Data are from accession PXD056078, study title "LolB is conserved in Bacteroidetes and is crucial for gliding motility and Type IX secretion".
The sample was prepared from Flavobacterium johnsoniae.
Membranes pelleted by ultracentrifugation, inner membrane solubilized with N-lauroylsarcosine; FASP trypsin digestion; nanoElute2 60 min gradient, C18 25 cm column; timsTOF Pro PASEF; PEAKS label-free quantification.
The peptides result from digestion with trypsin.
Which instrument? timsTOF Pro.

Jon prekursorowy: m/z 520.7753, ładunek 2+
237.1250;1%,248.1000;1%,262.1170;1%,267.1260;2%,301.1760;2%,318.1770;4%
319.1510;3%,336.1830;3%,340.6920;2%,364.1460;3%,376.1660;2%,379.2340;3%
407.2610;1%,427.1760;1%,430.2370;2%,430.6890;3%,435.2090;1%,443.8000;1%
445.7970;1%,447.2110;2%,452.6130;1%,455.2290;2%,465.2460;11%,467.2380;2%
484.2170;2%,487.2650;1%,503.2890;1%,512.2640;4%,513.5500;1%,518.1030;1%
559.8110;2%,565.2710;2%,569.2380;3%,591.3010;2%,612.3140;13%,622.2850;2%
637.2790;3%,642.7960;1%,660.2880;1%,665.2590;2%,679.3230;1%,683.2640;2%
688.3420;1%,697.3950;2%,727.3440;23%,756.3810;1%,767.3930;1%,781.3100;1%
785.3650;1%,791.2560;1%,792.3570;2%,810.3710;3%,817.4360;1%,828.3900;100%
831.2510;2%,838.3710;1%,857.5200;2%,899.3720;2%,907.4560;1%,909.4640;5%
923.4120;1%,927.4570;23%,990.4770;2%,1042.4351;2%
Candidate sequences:
1) IVTDFFGNK (prob. 0.99)
PTMs: none
Molecular formula: C49H73N11O14
Error: +2.1 ppm
Intensity explained: 65%
Bond coverage: 6 of 8
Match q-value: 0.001
What each peak is: 828.3900 y7 | 727.3440 y6 | 927.4570 y8 | 612.3140 y5 | 465.2460 y4 | 318.1770 y3 | 512.2640 precursor-NH3^2 | 810.3710 y7-H2O | 455.2290 y8-H2O^2